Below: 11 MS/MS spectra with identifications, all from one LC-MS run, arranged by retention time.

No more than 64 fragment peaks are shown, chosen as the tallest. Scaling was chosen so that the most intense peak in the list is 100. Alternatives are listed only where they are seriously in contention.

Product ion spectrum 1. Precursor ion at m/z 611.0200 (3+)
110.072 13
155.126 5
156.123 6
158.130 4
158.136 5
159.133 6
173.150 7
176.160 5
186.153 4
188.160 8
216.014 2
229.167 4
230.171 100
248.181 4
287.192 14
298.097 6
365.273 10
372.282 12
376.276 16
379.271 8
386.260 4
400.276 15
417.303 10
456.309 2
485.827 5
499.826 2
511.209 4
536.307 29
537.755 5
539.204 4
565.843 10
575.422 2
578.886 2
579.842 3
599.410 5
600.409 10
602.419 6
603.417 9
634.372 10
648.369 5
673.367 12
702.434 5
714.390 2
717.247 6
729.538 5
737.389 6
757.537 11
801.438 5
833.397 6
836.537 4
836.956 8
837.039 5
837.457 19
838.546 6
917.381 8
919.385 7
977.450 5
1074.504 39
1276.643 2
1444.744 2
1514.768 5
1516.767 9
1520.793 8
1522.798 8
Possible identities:
1) (tmt)-GLK(tmt)PGSC(cam)HC(cam)K(tmt) (prob. 99%)
PTMs: a TMT 6/10/11-plex tag on the N-terminus, a TMT 6/10/11-plex tag on K3, carbamidomethylation on C7, carbamidomethylation on C9 and a TMT 6/10/11-plex tag on K10
Share of listed intensity explained: 54%
Cleavages seen: 9 of 9
Organism: Mus musculus
Precursor neutral mass: 1830.038 Da
Assignments: y(1) at 376.28, y(2) at 536.31, y(3) at 673.37, y(4) at 833.40, y(6) at 977.45, y(7) at 1074.50, y(7)(2+) at 537.76, b(1) at 287.19, b(2) at 400.28, b(3) at 757.54, b(3)(2+) at 379.27, b(5)(2+) at 456.31, b(6)(2+) at 499.83, b(7)(2+) at 579.84, b(8)(2+) at 648.37, a(2) at 372.28, a(3) at 729.54, internal PGSC(cam)H at 539.20, immonium H at 110.07, cleaved tag at 230.17

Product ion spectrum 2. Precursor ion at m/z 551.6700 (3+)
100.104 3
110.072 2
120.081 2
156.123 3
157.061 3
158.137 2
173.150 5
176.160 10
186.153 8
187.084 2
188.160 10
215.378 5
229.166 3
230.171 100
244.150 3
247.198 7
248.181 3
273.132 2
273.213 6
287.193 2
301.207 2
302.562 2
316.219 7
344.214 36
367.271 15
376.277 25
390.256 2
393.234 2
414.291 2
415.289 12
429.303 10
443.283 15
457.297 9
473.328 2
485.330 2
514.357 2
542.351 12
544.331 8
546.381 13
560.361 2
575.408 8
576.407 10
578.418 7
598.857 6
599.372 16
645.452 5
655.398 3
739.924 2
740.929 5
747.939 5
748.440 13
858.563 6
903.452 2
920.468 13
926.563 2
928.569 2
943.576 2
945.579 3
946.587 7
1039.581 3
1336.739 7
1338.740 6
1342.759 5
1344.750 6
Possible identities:
1) (tmt)-NISFNDK(tmt)K(tmt) (prob. 98%)
PTMs: a TMT 6/10/11-plex tag on the N-terminus, a TMT 6/10/11-plex tag on K7 and a TMT 6/10/11-plex tag on K8
Share of listed intensity explained: 47%
Cleavages seen: 5 of 7
Precursor neutral mass: 1651.988 Da
Assignments: y(1) at 376.28, y(2)(2+) at 367.27, y(6)(2+) at 598.86, y(7)(2+) at 655.40, b(1) at 344.21, b(2) at 457.30, b(3) at 544.33, b(6) at 920.47, y(4)-NH3 at 945.58, a(1) at 316.22, a(2) at 429.30, immonium F at 120.08, cleaved tag at 230.17

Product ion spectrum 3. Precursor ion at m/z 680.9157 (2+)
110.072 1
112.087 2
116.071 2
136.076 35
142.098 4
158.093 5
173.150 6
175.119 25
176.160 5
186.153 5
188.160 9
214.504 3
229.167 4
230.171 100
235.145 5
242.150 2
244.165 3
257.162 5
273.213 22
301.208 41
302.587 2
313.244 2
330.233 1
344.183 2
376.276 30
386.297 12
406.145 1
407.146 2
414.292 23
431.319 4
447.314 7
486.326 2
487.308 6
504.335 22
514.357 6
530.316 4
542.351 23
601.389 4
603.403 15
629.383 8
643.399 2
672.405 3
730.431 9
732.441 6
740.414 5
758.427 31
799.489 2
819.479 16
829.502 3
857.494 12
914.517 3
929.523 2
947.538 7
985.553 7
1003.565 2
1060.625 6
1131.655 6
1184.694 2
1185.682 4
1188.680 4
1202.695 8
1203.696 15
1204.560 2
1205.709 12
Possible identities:
1) (tmt)-ALQSEVQK(tmt) (prob. 99%)
PTMs: a TMT 6/10/11-plex tag on the N-terminus and a TMT 6/10/11-plex tag on K8
Share of listed intensity explained: 67%
Cleavages seen: 7 of 7
Organism: Mus musculus
Precursor neutral mass: 1359.817 Da
Assignments: y(1) at 376.28, y(2) at 504.34, y(3) at 603.40, y(4) at 732.44, y(5) at 819.48, y(6) at 947.54, y(7) at 1060.63, b(1) at 301.21, b(2) at 414.29, b(3) at 542.35, b(4) at 629.38, b(5) at 758.43, b(6) at 857.49, b(7) at 985.55, y(2)-H2O at 486.33, y(2)-NH3 at 487.31, y(6)-H2O at 929.52, b(5)-H2O at 740.41, a(1) at 273.21, a(2) at 386.30, a(3) at 514.36, a(4) at 601.39, a(5) at 730.43, a(6) at 829.50, prec-NH3(2+) at 672.41, internal LQ at 242.15, cleaved tag at 230.17

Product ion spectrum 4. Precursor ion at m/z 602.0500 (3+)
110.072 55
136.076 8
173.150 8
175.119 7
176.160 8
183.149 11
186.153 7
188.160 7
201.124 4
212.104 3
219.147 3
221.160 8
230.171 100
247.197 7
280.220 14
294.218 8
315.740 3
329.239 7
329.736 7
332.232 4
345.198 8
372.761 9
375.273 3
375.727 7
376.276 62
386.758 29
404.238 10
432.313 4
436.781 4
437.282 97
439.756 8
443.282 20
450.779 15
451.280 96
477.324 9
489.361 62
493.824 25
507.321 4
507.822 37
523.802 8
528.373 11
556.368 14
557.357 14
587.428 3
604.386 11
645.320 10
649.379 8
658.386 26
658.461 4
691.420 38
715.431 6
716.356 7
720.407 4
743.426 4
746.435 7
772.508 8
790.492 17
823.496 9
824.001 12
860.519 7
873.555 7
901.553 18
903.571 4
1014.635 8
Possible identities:
1) (tmt)-K(tmt)ANELVSDIK(tmt) (prob. 90%)
PTMs: a TMT 6/10/11-plex tag on the N-terminus, a TMT 6/10/11-plex tag on K1 and a TMT 6/10/11-plex tag on K10
Share of listed intensity explained: 56%
Cleavages seen: 9 of 9
Organism: Mus musculus
Precursor neutral mass: 1803.128 Da
Assignments: y(1) at 376.28, y(2) at 489.36, y(3) at 604.39, y(4) at 691.42, y(5) at 790.49, y(6) at 903.57, b(1) at 587.43, b(1)(2+) at 294.22, b(2) at 658.46, b(2)(2+) at 329.74, b(3) at 772.51, b(3)(2+) at 386.76, b(4) at 901.55, b(4)(2+) at 451.28, b(5) at 1014.64, b(5)(2+) at 507.82, b(6)(2+) at 557.36, b(8)(2+) at 658.39, y(6)-H2O(2+) at 443.28, b(8)-H2O(2+) at 649.38, a(4) at 873.56, cleaved tag at 230.17

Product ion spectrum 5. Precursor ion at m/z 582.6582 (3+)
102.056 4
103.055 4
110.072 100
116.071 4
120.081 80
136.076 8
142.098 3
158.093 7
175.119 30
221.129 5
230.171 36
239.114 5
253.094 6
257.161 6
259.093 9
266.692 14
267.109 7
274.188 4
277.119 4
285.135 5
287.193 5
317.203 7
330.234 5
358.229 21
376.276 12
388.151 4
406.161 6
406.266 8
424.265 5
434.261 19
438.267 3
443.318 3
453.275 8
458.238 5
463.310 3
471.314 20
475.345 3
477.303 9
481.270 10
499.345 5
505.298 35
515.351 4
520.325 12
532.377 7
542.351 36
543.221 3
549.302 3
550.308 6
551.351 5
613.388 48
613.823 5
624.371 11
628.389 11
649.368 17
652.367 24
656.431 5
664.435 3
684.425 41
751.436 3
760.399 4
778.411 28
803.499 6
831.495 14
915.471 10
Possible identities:
1) (tmt)-QLAAAFHEEFVVR (prob. 99%)
PTMs: a TMT 6/10/11-plex tag on the N-terminus
Share of listed intensity explained: 70%
Cleavages seen: 11 of 12
Organism: Mus musculus
Precursor neutral mass: 1744.953 Da
Assignments: y(1) at 175.12, y(2) at 274.19, y(4) at 520.33, y(5) at 649.37, y(6) at 778.41, y(7) at 915.47, y(7)(2+) at 458.24, b(1) at 358.23, b(2) at 471.31, b(3) at 542.35, b(4) at 613.39, b(5) at 684.43, b(6) at 831.50, b(8)(2+) at 549.30, b(9)(2+) at 613.82, y(1)-NH3 at 158.09, y(2)-NH3 at 257.16, y(6)-H2O at 760.40, a(1) at 330.23, a(2) at 443.32, a(5) at 656.43, a(6) at 803.50, internal HE-CO at 239.11, internal EE at 259.09, internal HE at 267.11, internal EF at 277.12, internal FH at 285.14, internal EEF-H2O at 388.15, internal EEF at 406.16, internal FHEE at 543.22, immonium E at 102.06, immonium H at 110.07, immonium F at 120.08, cleaved tag at 230.17

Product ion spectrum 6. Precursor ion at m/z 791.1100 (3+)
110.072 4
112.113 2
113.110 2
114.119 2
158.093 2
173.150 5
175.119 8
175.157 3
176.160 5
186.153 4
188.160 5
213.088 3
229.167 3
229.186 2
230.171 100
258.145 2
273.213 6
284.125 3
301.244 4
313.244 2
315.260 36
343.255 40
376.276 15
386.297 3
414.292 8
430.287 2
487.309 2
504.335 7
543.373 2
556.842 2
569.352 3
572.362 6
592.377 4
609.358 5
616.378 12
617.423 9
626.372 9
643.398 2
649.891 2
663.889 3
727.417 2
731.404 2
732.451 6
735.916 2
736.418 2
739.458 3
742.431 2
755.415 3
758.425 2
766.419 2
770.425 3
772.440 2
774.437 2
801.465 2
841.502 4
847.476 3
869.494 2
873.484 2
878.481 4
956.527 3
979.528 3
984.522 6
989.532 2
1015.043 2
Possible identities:
1) (tmt)-IAPDLTAQDK(tmt)EDIASVAR (prob. 90%)
PTMs: a TMT 6/10/11-plex tag on the N-terminus and a TMT 6/10/11-plex tag on K10
Share of listed intensity explained: 61%
Cleavages seen: 9 of 17
Organism: Mus musculus
Precursor neutral mass: 2370.308 Da
Assignments: y(1) at 175.12, y(6) at 616.38, y(7) at 731.40, y(9)(2+) at 609.36, y(12)(2+) at 766.42, y(14)(2+) at 873.48, y(16)(2+) at 979.53, y(17)(2+) at 1015.04, b(1) at 343.26, b(2) at 414.29, b(4) at 626.37, b(5) at 739.46, b(12)(2+) at 878.48, y(1)-NH3 at 158.09, a(1) at 315.26, a(2) at 386.30, internal ASV at 258.15, internal APD at 284.13, cleaved tag at 230.17

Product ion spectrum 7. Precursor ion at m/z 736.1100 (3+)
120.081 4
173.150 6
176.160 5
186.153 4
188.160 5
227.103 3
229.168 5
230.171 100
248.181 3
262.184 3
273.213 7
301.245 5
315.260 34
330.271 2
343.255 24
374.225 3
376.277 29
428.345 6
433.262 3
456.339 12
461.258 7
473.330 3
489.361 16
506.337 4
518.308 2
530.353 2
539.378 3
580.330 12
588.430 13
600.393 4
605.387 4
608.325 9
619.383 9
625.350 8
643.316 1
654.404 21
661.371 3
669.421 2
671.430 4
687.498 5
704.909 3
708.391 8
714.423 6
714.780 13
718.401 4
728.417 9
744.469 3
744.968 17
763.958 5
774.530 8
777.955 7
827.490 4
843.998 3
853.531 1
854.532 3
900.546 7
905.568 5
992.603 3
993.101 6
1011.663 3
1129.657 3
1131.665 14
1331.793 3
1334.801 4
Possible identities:
1) (tmt)-ILM(ox)DK(tmt)PEMSVVLK(tmt) (prob. 99%)
PTMs: a TMT 6/10/11-plex tag on the N-terminus, oxidation on M3, a TMT 6/10/11-plex tag on K5 and a TMT 6/10/11-plex tag on K13
Share of listed intensity explained: 63%
Cleavages seen: 10 of 12
Organism: Mus musculus
Precursor neutral mass: 2205.308 Da
Assignments: y(1) at 376.28, y(2) at 489.36, y(3) at 588.43, y(4) at 687.50, y(5) at 774.53, y(6) at 905.57, y(8) at 1131.67, y(9)(2+) at 744.97, b(1) at 343.26, b(2) at 456.34, b(4) at 718.40, b(3)-CH4SO at 539.38, b(4)-CH4SO at 654.40, b(5)-CH4SO at 1011.66, b(8)-NH3(2+) at 708.39, a(1) at 315.26, a(2) at 428.35, prec-CH4SO(3+) at 714.78, internal PEMSVV at 643.32, cleaved tag at 230.17

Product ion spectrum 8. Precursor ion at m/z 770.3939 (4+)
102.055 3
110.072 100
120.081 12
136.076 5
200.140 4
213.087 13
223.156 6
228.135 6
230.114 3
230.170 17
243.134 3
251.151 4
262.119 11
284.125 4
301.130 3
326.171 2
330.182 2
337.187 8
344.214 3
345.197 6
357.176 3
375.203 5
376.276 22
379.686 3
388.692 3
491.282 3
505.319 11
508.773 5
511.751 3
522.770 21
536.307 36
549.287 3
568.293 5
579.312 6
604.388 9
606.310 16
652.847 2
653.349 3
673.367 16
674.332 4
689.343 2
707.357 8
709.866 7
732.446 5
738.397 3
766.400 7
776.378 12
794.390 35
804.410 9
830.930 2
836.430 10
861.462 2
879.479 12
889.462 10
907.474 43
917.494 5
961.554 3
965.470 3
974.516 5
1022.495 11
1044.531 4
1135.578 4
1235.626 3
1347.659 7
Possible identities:
1) (tmt)-NFDTSLHIFNLEAPDIGEYHC(cam)K(tmt) (prob. 99%)
PTMs: a TMT 6/10/11-plex tag on the N-terminus, carbamidomethylation on C21 and a TMT 6/10/11-plex tag on K22
Share of listed intensity explained: 86%
Cleavages seen: 19 of 21
Organism: Mus musculus
Precursor neutral mass: 3077.546 Da
Assignments: y(1) at 376.28, y(2) at 536.31, y(3) at 673.37, y(3)(2+) at 337.19, y(4) at 836.43, y(5) at 965.47, y(6) at 1022.50, y(6)(2+) at 511.75, y(7) at 1135.58, y(7)(2+) at 568.29, y(9) at 1347.66, y(9)(2+) at 674.33, b(1) at 344.21, b(2) at 491.28, b(3) at 606.31, b(4) at 707.36, b(5) at 794.39, b(6) at 907.47, b(7) at 1044.53, b(7)(2+) at 522.77, b(8)(2+) at 579.31, b(9)(2+) at 652.85, b(10)(2+) at 709.87, b(12)(2+) at 830.93, b(4)-H2O at 689.34, b(5)-H2O at 776.38, b(6)-H2O at 889.46, a(6) at 879.48, internal NL-CO at 200.14, internal PD at 213.09, internal LH-CO at 223.16, internal NL at 228.14, internal LE at 243.13, internal LH at 251.15, internal FN at 262.12, internal APD at 284.13, internal YH at 301.13, internal PDI at 326.17, internal NLE at 357.18, internal IFN at 375.20, immonium E at 102.06, immonium H at 110.07, immonium F at 120.08, immonium Y at 136.08, cleaved tag at 230.17, b(9)(2+) 13C at 653.35

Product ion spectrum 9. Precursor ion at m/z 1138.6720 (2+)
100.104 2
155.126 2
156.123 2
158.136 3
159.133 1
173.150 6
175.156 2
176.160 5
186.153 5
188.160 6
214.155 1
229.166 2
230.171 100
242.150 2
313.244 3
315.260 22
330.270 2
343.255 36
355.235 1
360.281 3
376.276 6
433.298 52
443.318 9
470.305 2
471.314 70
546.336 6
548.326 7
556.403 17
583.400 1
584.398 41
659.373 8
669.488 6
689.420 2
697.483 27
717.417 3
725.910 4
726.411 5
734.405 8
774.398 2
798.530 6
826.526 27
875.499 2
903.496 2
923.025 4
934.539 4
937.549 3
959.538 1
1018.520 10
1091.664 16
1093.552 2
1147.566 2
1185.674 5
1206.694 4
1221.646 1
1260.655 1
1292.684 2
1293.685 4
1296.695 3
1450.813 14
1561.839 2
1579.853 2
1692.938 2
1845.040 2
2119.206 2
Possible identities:
1) (tmt)-LQLLEPFDK(tmt)WDGK(tmt) (prob. 99%)
PTMs: a TMT 6/10/11-plex tag on the N-terminus, a TMT 6/10/11-plex tag on K9 and a TMT 6/10/11-plex tag on K13
Share of listed intensity explained: 85%
Cleavages seen: 11 of 12
Organism: Mus musculus
Precursor neutral mass: 2275.329 Da
Assignments: y(1) at 376.28, y(2) at 433.30, y(3) at 548.33, y(4) at 734.41, y(5) at 1091.66, y(6) at 1206.69, y(8) at 1450.81, y(8)(2+) at 725.91, y(9) at 1579.85, y(10) at 1692.94, b(1) at 343.26, b(2) at 471.31, b(3) at 584.40, b(4) at 697.48, b(5) at 826.53, b(8) at 1185.67, y(9)-H2O at 1561.84, a(1) at 315.26, a(2) at 443.32, a(3) at 556.40, a(4) at 669.49, a(5) at 798.53, internal QL-CO at 214.16, internal QL at 242.15, internal QLL at 355.24, internal DK(tmt)W at 659.37, internal PFDK(tmt) at 717.42, internal DK(tmt)WD at 774.40, internal PFDK(tmt)W at 903.50, internal PFDK(tmt)WD at 1018.52, cleaved tag at 230.17, y(8)(2+) 13C at 726.41

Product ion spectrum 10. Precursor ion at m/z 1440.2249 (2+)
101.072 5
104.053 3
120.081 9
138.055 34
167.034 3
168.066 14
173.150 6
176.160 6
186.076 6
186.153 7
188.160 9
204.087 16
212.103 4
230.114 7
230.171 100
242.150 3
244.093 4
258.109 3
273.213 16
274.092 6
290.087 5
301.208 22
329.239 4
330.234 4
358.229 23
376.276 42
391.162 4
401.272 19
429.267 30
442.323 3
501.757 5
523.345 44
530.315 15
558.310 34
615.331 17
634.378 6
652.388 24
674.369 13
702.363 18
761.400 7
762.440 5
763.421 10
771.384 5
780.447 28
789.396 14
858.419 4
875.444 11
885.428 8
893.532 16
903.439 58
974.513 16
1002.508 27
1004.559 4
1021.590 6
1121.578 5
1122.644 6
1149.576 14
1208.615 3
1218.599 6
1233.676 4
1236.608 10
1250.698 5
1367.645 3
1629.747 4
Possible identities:
1) (tmt)-AGAEGSSNVFSMFDQTQIQEFK(tmt) (prob. 99%)
PTMs: a TMT 6/10/11-plex tag on the N-terminus and a TMT 6/10/11-plex tag on K22
Share of listed intensity explained: 85%
Cleavages seen: 20 of 21
Organism: Mus musculus
Precursor neutral mass: 2878.435 Da
Assignments: y(1) at 376.28, y(2) at 523.35, y(3) at 652.39, y(4) at 780.45, y(5) at 893.53, y(6) at 1021.59, y(7) at 1122.64, y(8) at 1250.70, b(1) at 301.21, b(2) at 358.23, b(3) at 429.27, b(4) at 558.31, b(5) at 615.33, b(6) at 702.36, b(7) at 789.40, b(8) at 903.44, b(9) at 1002.51, b(10) at 1149.58, b(11) at 1236.61, b(12) at 1367.65, b(14) at 1629.75, y(3)-H2O at 634.38, y(4)-H2O at 762.44, y(4)-NH3 at 763.42, y(6)-NH3 at 1004.56, y(8)-NH3 at 1233.68, b(7)-H2O at 771.38, b(8)-H2O at 885.43, b(11)-H2O at 1218.60, a(1) at 273.21, a(2) at 330.23, a(3) at 401.27, a(4) at 530.32, a(6) at 674.37, a(7) at 761.40, a(8) at 875.44, a(9) at 974.51, a(10) at 1121.58, a(11) at 1208.62, internal QT-H2O at 212.10, internal QT at 230.11, internal QI at 242.15, internal DQ at 244.09, internal QE at 258.11, internal FDQ at 391.16, immonium Q at 101.07, immonium M at 104.05, immonium F at 120.08, cleaved tag at 230.17

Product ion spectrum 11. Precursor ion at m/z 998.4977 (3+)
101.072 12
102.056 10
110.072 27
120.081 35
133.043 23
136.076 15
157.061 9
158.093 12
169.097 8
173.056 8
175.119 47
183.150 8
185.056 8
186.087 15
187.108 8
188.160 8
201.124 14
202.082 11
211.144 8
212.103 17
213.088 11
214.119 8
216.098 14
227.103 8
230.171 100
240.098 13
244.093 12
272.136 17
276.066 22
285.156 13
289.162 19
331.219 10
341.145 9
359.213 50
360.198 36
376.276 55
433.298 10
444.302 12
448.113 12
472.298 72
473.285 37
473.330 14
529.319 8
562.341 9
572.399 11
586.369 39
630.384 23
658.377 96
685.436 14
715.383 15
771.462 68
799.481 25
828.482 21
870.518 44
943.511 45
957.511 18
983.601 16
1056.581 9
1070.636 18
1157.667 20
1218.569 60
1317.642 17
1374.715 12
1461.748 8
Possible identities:
1) (tmt)-ELWLGDC(cam)DVTNSGC(cam)SSLANVLLANR (prob. 99%)
PTMs: a TMT 6/10/11-plex tag on the N-terminus, carbamidomethylation on C7 and carbamidomethylation on C14
Share of listed intensity explained: 75%
Cleavages seen: 21 of 24
Organism: Mus musculus
Precursor neutral mass: 2992.471 Da
Assignments: y(1) at 175.12, y(2) at 289.16, y(3) at 360.20, y(4) at 473.29, y(5) at 586.37, y(6) at 685.44, y(7) at 799.48, y(8) at 870.52, y(9) at 983.60, y(10) at 1070.64, y(11) at 1157.67, y(13) at 1374.72, y(14) at 1461.75, b(1) at 359.21, b(2) at 472.30, b(3) at 658.38, b(4) at 771.46, b(5) at 828.48, b(6) at 943.51, b(8) at 1218.57, b(9) at 1317.64, y(1)-NH3 at 158.09, y(2)-NH3 at 272.14, a(1) at 331.22, a(2) at 444.30, a(3) at 630.38, internal GD at 173.06, internal AN at 186.09, internal VT at 201.12, internal NS at 202.08, internal NV at 214.12, internal TN at 216.10, internal DC(cam) at 276.07, internal ANV at 285.16, internal GDC(cam)D at 448.11, immonium E at 102.06, immonium C(cam) at 133.04, cleaved tag at 230.17

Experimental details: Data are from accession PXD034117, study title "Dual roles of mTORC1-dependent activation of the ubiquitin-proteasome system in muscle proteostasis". Species sampled: Mus musculus. Proteomics of mouse muscle with chronic mTORC1 stimulation through muscle-specific Tsc1 deletion, with or without PKB/Akt stimulation, compared with controls. The study tests how mTORC1 drives ubiquitin-proteasome system stimulation and muscle atrophy. Sample conditions: material: skeletal muscle. The proteins underwent trypsin digestion. Analysis was carried out on Q Exactive HF.